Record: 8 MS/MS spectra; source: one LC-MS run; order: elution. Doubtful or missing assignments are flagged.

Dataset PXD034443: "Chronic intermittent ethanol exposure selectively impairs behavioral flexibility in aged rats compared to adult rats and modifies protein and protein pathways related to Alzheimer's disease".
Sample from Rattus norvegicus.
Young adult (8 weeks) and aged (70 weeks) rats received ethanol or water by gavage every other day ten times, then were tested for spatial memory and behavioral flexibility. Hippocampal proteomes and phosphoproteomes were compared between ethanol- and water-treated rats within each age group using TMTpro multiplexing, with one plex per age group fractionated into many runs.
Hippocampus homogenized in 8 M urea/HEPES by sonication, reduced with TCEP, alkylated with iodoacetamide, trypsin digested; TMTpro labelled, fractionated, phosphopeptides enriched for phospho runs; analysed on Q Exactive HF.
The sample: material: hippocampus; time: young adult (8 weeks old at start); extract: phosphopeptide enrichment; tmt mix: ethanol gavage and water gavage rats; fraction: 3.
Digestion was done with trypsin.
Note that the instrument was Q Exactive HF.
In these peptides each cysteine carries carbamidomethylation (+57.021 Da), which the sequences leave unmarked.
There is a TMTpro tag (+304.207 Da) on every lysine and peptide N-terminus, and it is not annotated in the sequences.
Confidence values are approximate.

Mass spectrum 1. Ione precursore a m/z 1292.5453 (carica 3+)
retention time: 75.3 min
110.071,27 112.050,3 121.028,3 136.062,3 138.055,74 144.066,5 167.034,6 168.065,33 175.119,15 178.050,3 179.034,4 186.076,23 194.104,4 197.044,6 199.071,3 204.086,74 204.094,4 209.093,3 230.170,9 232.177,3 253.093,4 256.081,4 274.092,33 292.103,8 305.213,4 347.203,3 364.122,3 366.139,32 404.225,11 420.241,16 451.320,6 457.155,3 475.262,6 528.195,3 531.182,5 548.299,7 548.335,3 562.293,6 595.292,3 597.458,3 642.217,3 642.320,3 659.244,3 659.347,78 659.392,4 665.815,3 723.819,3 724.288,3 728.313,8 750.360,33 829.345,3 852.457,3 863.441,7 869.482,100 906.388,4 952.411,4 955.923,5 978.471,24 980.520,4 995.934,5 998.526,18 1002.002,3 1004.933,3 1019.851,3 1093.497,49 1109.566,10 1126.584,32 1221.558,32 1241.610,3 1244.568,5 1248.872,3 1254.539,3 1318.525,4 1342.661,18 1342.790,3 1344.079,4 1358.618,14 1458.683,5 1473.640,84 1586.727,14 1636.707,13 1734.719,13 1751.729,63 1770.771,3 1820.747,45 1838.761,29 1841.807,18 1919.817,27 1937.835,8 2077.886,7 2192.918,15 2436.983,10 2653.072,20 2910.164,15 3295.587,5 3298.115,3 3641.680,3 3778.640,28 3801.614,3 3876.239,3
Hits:
1) NQS(ph)DLDDQHDYDSVASDEDTDQEPLPSAGATR (55%)
2) NQSDLDDQHDYDSVAS(ph)DEDTDQEPLPSAGATR (30%)
3) none of these (15%)
What each peak is for the first candidate:
110.071	imm(H)
175.119	y1
194.104	y4-17^2
305.213	intact tag
347.203	y3
404.225	y4
475.262	y5
531.182	int. HDYD
562.293	y6
642.320	y7-17
659.347	y7
829.345	b4
852.457	y9-17
869.482	y9
980.520	y10-18
998.526	y10
1109.566	y11-17
1126.584	y11
1241.610	y12
1342.661	y13
1344.079	y25-17^2
1586.727	y15
1770.771	y17-18
1841.807	y18-18

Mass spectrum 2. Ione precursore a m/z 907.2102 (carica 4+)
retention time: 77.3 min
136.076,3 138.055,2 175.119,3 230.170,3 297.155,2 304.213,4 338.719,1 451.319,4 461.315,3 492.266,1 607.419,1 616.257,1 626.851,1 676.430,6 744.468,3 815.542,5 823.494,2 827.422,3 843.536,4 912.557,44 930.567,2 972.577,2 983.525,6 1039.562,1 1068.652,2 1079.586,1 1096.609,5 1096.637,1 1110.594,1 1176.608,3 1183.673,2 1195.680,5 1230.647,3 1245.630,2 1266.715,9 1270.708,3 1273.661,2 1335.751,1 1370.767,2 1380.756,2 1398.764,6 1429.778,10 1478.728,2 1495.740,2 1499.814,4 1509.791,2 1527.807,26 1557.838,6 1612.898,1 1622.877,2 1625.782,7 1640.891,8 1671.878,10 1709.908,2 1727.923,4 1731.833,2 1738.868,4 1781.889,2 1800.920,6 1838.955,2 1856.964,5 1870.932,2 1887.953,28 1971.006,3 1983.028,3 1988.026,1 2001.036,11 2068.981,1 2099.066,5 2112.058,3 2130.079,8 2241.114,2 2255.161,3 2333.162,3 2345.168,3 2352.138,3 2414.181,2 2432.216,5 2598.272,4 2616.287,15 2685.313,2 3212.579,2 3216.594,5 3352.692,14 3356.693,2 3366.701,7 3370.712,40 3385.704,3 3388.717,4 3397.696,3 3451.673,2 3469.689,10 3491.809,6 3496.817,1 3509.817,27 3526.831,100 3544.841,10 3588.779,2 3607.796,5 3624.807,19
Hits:
1) RRPVSVS(ph)PSSSQEISENQYAVICSEK (25%)
2) RRPVSVSPSSS(ph)QEISENQYAVICSEK (20%)
3) RRPVSVSPSS(ph)SQEISENQYAVICSEK (15%)
4) RRPVS(ph)VSPSSSQEISENQYAVICSEK (10%)
5) none of these (30%)
What each peak is for the first candidate:
136.076	imm(Y)
451.319	y1
461.315	b1
827.422	y4
1039.562	y6
1068.652	b7-98
1110.594	y7
1273.661	y8
1731.833	y12
1781.889	b13
2255.161	b18-98
2345.168	y18-18

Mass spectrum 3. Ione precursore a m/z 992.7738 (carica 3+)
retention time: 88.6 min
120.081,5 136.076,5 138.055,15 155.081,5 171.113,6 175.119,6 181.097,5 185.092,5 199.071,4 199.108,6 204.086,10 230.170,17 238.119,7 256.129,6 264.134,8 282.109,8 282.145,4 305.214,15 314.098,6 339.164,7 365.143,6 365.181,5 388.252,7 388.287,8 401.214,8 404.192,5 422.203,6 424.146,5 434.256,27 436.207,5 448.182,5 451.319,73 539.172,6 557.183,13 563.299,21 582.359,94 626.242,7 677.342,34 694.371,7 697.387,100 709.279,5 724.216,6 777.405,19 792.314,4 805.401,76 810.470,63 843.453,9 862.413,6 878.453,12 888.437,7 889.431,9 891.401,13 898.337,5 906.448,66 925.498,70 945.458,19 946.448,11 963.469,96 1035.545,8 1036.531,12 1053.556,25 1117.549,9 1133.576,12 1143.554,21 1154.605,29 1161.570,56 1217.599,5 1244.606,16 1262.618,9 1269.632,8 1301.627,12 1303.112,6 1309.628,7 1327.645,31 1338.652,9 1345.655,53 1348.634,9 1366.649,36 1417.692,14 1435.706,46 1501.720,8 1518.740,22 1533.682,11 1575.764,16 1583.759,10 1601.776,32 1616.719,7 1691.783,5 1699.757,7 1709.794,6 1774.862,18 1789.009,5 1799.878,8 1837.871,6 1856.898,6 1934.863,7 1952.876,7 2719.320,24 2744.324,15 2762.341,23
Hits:
1) EENQTGPTTT(ph)PS(ph)DTQDLDMK (98%)
Calculated monoisotopic mass: 2975.3005 Da
What each peak is:
155.081	int. GP
171.113	int. PT-28
181.097	int. PT-18
199.108	int. PT
238.119	int. TGP-18
256.129	int. TGP
305.214	intact tag
434.256	b1
451.319	y1
563.299	b2
582.359	y2
677.342	b3
697.387	y3
724.216	int. PS(ph)DTQD
777.405	a4
805.401	b4
810.470	y4
878.453	a5
888.437	b5-18
906.448	b5
925.498	y5
945.458	b6-18
946.448	b6-17
963.469	b6
1035.545	y6-18
1036.531	y6-17
1053.556	y6
1133.576	a8
1143.554	b8-18
1154.605	y7
1161.570	b8
1244.606	b9-18
1262.618	b9
1269.632	y8
1338.652	y9-98
1345.655	b10-98
1435.706	y10-98
1533.682	y10
1616.719	y11-98

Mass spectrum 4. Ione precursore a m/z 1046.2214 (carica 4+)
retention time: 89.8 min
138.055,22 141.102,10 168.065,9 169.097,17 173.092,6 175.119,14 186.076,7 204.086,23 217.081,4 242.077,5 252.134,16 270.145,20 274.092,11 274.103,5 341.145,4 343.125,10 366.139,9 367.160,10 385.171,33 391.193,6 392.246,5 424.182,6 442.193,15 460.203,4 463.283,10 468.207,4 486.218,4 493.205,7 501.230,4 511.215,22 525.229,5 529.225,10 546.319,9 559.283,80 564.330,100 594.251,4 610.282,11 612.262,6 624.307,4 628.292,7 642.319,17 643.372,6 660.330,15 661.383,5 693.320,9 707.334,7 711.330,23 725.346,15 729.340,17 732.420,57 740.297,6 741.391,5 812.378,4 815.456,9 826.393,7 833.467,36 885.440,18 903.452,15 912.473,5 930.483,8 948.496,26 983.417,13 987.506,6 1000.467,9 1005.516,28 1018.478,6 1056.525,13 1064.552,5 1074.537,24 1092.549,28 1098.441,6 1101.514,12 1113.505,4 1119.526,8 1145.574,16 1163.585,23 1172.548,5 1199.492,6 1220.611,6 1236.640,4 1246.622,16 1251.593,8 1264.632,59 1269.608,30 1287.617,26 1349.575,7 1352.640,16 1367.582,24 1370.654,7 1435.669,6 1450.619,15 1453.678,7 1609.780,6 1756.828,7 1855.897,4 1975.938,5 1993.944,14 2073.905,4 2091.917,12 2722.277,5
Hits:
1) SATPATDGSATPATDGSVTPATDGSIT(ph)PATDGSVT(ph)PATDR (30%)
2) SATPATDGSATPATDGSVTPATDGS(ph)ITPATDGSVT(ph)PATDR (25%)
3) SATPATDGSATPATDGSVTPAT(ph)DGSITPATDGSVT(ph)PATDR (15%)
4) SATPATDGSATPATDGSVT(ph)PATDGSITPATDGSVT(ph)PATDR (15%)
5) none of these (15%)
What each peak is for the first candidate:
141.102	int. PA-28
169.097	int. PA
173.092	int. AT
175.119	y1
217.081	int. TD
252.134	int. ATP-18
270.145	int. ATP
274.103	int. TDG
385.171	int. PATD
391.193	y3
392.246	b1
442.193	int. PATDG
463.283	b2
529.225	int. PATDGS
546.319	b3-18
559.283	y5
564.330	b3
642.319	y6-98
643.372	b4-18
661.383	b4
732.420	b5
740.297	y6
741.391	y7-98
815.456	b6-18
833.467	b6
885.440	y9-98
930.483	b7-18
948.496	b7
983.417	y9
987.506	b8-18
1000.467	y10-98
1005.516	b8
1064.552	a9
1074.537	b9-18
1092.549	b9
1098.441	y10
1101.514	y11-98
1145.574	b10-18
1163.585	b10
1172.548	y12-98
1199.492	y11
1236.640	a11
1246.622	b11-18
1264.632	b11
1269.608	y13-98
1349.575	y13-18
1367.582	y13
1450.619	y14-98
2091.917	y21-98

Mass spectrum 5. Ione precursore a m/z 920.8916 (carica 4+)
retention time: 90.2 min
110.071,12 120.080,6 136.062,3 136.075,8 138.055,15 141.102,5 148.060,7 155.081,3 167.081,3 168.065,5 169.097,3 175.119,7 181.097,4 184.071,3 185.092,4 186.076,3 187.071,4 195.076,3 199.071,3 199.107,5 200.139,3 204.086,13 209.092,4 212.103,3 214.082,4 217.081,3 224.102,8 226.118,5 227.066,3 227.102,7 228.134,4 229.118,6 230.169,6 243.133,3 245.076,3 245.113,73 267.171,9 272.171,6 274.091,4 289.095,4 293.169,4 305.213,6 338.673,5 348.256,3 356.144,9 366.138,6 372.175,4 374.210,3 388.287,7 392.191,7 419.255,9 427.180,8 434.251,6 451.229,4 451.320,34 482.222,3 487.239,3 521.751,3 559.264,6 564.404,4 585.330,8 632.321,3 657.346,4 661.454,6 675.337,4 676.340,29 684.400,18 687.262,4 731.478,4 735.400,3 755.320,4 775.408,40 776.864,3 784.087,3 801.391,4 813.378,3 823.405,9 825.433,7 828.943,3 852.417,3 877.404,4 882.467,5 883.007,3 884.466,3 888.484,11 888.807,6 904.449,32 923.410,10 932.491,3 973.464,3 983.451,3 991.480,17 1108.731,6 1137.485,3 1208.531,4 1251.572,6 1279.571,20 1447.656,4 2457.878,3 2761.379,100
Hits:
1) GGPCVESCGAPAPGS(ph)PPRT(ph)PPQQPEEAMEPE (90%)
Calculated monoisotopic mass: 3679.5356 Da
What each peak is:
148.060	y1
226.118	int. GAP
227.102	y2-18
245.113	y2
289.095	int. CGA
305.213	intact tag
356.144	y3-18
419.255	b2
427.180	int. PEEA
451.229	int. PPQQ
676.340	b4
687.262	y6-18
775.408	b5
904.449	b6
973.464	b7-18
991.480	b7
1208.531	b9
1251.572	a10
1279.571	b10
1447.656	b12

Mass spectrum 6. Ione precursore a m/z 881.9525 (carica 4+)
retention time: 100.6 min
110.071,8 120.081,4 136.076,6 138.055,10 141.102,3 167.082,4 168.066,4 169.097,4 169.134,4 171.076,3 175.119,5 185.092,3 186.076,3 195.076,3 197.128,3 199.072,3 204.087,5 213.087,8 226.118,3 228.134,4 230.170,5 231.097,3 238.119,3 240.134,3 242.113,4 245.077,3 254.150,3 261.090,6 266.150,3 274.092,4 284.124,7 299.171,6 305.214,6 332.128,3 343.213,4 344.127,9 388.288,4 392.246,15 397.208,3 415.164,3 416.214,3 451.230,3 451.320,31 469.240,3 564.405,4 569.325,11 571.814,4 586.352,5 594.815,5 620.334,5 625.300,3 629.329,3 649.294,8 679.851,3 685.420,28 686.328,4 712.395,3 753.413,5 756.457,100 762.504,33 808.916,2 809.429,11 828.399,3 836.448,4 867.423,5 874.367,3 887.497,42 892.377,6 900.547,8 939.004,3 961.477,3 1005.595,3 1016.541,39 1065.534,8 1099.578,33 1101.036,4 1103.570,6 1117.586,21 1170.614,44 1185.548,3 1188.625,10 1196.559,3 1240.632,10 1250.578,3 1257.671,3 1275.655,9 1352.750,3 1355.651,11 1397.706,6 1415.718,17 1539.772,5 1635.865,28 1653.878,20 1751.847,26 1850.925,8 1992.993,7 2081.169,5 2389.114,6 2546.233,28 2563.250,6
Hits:
1) SPPVAMETASTGVAAVPDALDHS(ph)SSPTLK (90%)
2) SPPVAMETASTGVAAVPDALDHSSS(ph)PTLK (5%)
Calculated monoisotopic mass: 3523.7767 Da
What each peak is for the first candidate:
110.071	imm(H)
167.082	int. SP-18
169.134	int. PV-28
185.092	int. SP
197.128	int. PV
213.087	int. PD
228.134	int. GVA
231.097	int. ET
261.090	int. ME
284.124	int. PDA
299.171	int. GVAA
305.214	intact tag
332.128	int. AME
392.246	b1
397.208	int. PDAL
451.320	y1
564.405	y2
586.352	b3
625.300	int. PPVAME
649.294	int. PDALDH
685.420	b4
756.457	b5
762.504	y4
867.423	y13-18^2
887.497	b6
961.477	y15^2
1005.595	y7-98
1016.541	b7
1099.578	b8-18
1103.570	y7
1117.586	b8
1170.614	b9-18
1188.625	b9
1240.632	y8
1275.655	b10
1355.651	y9
1415.718	b12-18
1539.772	y11
1653.878	y13-98
1751.847	y13
1850.925	y14
1992.993	y16

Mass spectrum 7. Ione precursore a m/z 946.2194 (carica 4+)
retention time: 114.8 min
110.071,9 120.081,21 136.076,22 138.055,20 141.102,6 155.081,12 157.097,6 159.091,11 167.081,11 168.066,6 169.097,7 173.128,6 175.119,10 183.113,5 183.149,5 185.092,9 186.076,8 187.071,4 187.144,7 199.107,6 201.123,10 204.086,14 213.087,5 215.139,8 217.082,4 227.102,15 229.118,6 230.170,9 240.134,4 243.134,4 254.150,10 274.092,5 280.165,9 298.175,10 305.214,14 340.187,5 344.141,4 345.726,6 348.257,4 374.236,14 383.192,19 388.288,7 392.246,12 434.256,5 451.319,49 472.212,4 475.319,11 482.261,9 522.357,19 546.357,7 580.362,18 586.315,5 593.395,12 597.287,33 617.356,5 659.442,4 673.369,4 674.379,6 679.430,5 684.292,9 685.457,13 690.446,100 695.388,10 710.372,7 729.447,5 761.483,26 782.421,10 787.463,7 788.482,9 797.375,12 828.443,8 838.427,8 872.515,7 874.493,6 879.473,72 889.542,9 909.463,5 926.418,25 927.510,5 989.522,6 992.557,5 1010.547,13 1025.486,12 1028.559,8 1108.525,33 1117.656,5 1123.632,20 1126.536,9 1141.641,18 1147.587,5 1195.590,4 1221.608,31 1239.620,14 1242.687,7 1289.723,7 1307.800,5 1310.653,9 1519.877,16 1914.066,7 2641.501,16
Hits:
1) SPQGLSDTGYSSDGIS(ph)GSLGEIPSLIPSDEK (25%)
2) SPQGLSDTGYSSDGISGS(ph)LGEIPSLIPSDEK (25%)
3) SPQGLSDTGYSS(ph)DGISGSLGEIPSLIPSDEK (25%)
4) SPQGLSDTGYS(ph)SDGISGSLGEIPSLIPSDEK (20%)
What each peak is for the first candidate:
136.076	imm(Y)
280.165	int. IPS-18
298.175	int. IPS
305.214	intact tag
340.187	int. EIP
392.246	b1
451.319	y1
580.362	y2
617.356	b3
674.379	b4
695.388	y3
782.421	y4
787.463	b5
874.493	b6
879.473	y5
989.522	b7
992.557	y6
1147.587	b9
1289.723	y9
1310.653	b10

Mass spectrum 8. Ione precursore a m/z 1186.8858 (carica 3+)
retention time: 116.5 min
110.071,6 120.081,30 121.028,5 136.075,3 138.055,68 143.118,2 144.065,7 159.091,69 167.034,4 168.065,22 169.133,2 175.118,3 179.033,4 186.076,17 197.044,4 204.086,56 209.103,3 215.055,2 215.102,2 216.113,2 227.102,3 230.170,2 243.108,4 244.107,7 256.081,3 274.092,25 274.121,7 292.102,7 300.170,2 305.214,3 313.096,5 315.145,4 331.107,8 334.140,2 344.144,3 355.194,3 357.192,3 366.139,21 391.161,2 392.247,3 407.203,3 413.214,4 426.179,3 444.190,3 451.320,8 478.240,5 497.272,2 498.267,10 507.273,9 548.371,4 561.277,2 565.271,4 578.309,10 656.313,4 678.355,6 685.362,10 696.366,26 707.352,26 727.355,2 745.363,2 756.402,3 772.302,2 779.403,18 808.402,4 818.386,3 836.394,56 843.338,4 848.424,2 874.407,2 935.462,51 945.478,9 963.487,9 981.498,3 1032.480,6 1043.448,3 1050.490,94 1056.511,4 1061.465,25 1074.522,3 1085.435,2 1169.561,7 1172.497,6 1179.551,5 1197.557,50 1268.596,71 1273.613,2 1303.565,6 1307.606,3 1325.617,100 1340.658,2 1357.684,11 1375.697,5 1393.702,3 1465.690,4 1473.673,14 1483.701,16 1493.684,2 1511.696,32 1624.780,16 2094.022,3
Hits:
1) SDAEEVDFAGWLCSTIGLNQPST(ph)PTHAASI (95%)
Calculated monoisotopic mass: 3557.6346 Da
What each peak is:
110.071	imm(H)
120.081	imm(F)
159.091	imm(W)
209.103	int. HA
215.102	int. VD
216.113	int. GW-28
243.108	int. NQ
244.107	int. GW
274.121	int. LC
300.170	int. WL
305.214	intact tag
315.145	int. AGW
334.140	int. DFA
344.144	int. EVD
357.192	int. GWL
391.161	int. DFAG
392.247	b1
407.203	int. PTHA
413.214	int. GLNQ
478.240	int. PTHAA
498.267	y5
507.273	b2
565.271	int. PTHAAS
578.309	b3
678.355	y7-18
696.366	y7
707.352	b4
779.403	y8-98
808.402	a5
818.386	b5-18
836.394	b5
935.462	b6
963.487	y10-98
1032.480	b7-18
1043.448	y10-18
1050.490	b7
1061.465	y10
1169.561	a8
1172.497	y11-17
1179.551	b8-18
1197.557	b8
1268.596	b9
1303.565	y12
1307.606	b10-18
1325.617	b10
1375.697	y14-98
1473.673	y14
1483.701	a11
1493.684	b11-18
1511.696	b11
1624.780	b12